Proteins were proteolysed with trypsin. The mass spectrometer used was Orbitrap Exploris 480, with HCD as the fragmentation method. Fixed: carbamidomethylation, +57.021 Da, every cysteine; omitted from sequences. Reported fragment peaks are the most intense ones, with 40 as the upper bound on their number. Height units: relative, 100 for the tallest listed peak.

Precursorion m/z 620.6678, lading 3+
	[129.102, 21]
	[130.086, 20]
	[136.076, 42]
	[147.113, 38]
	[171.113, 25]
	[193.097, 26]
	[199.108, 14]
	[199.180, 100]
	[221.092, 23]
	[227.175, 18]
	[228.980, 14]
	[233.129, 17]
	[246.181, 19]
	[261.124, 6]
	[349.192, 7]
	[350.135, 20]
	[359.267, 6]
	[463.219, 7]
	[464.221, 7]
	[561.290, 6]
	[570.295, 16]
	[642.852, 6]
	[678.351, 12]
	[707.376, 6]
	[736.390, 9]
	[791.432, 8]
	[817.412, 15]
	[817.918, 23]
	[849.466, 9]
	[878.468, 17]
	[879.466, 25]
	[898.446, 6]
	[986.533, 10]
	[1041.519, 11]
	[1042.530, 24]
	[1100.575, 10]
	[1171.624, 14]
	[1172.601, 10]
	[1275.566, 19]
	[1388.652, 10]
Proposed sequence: LIGYEIANHLDFDIVK
Estimated confidence: 99%
Not ruled out: none
Theoretical neutral mass: 1858.9829 Da
Explained intensity: 67%
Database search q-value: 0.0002
Order taken from the database: G3-Y4, D11-D13
Matched peaks:
129.102 → y1-H2O+
130.086 → y1-NH3+
136.076 → Imm-Y
147.113 → y1+
171.113 → internal IG
193.097 → internal GY-CO
199.180 → a2+
221.092 → internal GY
227.175 → b2+
246.181 → y2+
350.135 → internal GYE
359.267 → y3+
463.219 → internal IGYE
642.852 → y11++
707.376 → y12++
736.390 → y6+
817.412 → y14++
817.918 → y14++ isotope
849.466 → y7+
986.533 → y8+
1100.575 → y9+
1171.624 → y10+